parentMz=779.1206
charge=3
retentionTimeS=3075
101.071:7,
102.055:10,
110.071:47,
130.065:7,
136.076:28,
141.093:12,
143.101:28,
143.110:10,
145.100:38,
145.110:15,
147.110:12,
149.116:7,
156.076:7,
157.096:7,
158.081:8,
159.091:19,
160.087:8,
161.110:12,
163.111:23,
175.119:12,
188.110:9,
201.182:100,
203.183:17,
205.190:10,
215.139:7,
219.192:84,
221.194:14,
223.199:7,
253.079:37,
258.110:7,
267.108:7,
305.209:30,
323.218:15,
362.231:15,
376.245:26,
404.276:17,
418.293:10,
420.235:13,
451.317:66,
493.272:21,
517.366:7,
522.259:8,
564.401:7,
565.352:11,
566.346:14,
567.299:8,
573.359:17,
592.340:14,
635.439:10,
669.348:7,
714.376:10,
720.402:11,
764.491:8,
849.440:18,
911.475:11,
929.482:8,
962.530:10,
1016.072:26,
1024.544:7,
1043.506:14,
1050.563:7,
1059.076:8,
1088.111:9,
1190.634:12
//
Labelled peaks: Imm-Q at 101.07, Imm-E at 102.06, b1 at 362.23, y1 at 451.32, b2 at 493.27, y2 at 566.35, y4 2+ at 573.36, b3 at 592.34, b4 at 720.40, b5 at 849.44, b6 at 962.53, b8 at 1190.63
Leading candidate: [+304.2054]-GMVQELLDFK[+304.2054]DK[+304.2054], firm
Mods: an iTRAQ 8-plex tag on the N-terminus, an iTRAQ 8-plex tag on K10 and an iTRAQ 8-plex tag on K12; Molecular formula: C84[13C]21H175N24[15N]3O29S; Precursor error: +0.6 ppm; Bond coverage: 9 of 11; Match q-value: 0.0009

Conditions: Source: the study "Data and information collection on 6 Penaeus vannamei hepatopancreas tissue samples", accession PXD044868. The sample was obtained from Penaeus vannamei. Sample details: material: hepatopancreas; treatment: white spot syndrome virus infection; time: 12 h post infection. Digestion: trypsin. Spectrometer: Q Exactive HF.